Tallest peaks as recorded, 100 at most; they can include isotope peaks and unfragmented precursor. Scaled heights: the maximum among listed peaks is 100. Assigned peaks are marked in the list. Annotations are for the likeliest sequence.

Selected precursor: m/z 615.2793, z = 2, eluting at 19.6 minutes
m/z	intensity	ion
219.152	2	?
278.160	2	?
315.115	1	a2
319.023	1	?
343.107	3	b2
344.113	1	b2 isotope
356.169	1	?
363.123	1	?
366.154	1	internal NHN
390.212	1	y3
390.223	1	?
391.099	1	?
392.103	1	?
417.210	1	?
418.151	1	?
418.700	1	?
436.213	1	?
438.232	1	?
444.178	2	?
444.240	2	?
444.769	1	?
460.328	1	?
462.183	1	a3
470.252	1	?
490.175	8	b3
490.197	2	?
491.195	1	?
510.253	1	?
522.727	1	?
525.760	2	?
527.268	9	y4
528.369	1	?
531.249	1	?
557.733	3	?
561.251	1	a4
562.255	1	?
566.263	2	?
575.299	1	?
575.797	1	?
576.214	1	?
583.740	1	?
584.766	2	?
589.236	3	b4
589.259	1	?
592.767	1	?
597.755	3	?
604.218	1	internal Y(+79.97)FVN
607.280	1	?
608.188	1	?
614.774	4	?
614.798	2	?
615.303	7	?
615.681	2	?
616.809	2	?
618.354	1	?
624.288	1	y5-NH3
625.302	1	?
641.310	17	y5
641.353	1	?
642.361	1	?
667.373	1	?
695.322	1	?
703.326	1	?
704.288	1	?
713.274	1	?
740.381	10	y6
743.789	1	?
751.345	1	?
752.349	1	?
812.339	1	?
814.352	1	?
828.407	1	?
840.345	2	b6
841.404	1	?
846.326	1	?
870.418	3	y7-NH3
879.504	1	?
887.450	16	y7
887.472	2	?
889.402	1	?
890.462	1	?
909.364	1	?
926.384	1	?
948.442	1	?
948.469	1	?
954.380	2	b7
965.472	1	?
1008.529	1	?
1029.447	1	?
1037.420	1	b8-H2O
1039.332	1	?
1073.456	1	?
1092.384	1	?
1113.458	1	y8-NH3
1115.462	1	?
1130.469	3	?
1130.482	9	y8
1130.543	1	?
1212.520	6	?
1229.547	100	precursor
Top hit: VY(+79.97)FVNHNTR - 0.99
PTMs: phosphorylation on Y2; Theoretical neutral mass: 1228.5390 Da; Mass error: +4.1 ppm; Matched intensity: 65%; Bonds covered: 7 of 8; Precursor neutral mass: 1228.544 Da; Stretches of unproven order: T8-R9

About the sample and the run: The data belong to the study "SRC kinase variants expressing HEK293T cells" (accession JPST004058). The sample was obtained from Homo sapiens. Recorded for this sample: strain: HEK293T; material: cell lysate; extract: TiO2 phosphopeptide enrichment. Cleaved with trypsin.